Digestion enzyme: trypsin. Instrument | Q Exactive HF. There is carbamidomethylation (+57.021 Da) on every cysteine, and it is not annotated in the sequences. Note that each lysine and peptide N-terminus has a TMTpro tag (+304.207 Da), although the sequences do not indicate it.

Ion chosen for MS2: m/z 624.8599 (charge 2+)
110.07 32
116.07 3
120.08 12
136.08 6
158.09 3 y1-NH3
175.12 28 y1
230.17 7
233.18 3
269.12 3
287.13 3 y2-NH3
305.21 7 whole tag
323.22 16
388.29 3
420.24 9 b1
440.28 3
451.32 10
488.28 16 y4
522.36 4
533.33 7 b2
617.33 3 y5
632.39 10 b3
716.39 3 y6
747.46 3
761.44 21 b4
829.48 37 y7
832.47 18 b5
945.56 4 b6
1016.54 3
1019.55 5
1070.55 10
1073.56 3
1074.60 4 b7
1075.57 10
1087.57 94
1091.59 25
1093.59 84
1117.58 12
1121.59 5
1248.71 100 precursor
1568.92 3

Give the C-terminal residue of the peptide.
That is arginine (R).

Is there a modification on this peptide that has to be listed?
No, nothing to report.

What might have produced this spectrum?
1. DLVEALER - 99%

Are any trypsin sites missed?
The peptide contains none.

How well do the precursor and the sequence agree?
Theory gives m/z 624.8596; the error is then +0.5 ppm.

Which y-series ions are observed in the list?
y1, y4, y5, y6 and y7.

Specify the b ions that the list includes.
b1, b2, b3, b4, b5, b6 and b7.